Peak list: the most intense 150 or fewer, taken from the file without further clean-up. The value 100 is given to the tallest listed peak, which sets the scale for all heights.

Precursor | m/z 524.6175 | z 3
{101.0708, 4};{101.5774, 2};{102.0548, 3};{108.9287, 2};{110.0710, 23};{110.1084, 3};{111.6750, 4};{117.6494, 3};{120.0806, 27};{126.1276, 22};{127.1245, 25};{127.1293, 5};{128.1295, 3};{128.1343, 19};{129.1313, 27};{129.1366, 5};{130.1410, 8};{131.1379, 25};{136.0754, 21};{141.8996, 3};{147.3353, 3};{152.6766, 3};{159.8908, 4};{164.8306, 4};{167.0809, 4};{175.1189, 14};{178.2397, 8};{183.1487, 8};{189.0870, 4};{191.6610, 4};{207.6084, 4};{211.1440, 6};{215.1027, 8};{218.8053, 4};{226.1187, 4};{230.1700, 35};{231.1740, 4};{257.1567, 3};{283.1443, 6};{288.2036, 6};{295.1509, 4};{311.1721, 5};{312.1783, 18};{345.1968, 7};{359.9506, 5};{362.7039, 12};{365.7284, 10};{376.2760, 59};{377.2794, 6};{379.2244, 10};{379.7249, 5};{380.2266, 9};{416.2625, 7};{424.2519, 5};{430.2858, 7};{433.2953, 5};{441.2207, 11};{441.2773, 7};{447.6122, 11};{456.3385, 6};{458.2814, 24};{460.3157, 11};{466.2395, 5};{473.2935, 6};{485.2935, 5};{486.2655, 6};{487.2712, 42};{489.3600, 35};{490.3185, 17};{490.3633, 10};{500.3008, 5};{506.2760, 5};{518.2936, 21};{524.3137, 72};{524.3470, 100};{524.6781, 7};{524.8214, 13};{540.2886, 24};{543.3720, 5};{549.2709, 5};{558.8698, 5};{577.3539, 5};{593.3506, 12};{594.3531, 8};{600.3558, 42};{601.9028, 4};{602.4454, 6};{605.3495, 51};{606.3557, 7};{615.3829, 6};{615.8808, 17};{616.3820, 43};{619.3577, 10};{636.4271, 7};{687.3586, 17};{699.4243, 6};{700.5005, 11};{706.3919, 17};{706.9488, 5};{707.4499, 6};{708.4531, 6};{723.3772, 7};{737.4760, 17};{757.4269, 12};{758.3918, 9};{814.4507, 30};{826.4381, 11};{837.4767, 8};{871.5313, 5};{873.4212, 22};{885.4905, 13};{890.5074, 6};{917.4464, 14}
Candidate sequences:
- [TMT6plex]-QELVDAFVEHR | very high, 99%
Chemical formula: C67[13C]4H111N18[15N]O21
Calculated mass: 1570.8306 Da
Error: +0.0 ppm
Intensity explained: 34%
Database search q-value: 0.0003
Protein match: Clustered mitochondria protein homolog (CLUH, A0ABI8AGX8)
Protein positions: 801-811
Observed mass: 1570.831 Da
Residues the ladder does not order: Q1-E2
Fragment ions: b2 = 487.2712, b3 = 600.3558, whole tag = 230.1700, b5 = 814.4507, imm F = 120.0806, tag reporter = 129.1313, tag reporter = 127.1245, tag reporter = 131.1379, y4 = 540.2886, imm H = 110.0710, y7 = 873.4212, tag reporter = 126.1276, tag reporter = 128.1343, y2 = 312.1783, y5 = 687.3586, y1 = 175.1189, b6 = 885.4905, y3 = 441.2207, y6 = 758.3918, tag reporter = 130.1410, b4 = 699.4243, tag reporter = 129.1366, tag reporter = 127.1293, whole tag iso1 = 231.1740, y2-NH3 = 295.1509, imm Q = 101.0708, imm E = 102.0548, tag reporter = 128.1295

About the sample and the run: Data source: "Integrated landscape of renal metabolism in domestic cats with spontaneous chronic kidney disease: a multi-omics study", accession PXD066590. Species sampled: Felis catus. Recorded for this sample: material: kidney medulla. Enzyme used for proteolysis: trypsin. The instrument in this experiment was Orbitrap Fusion Lumos.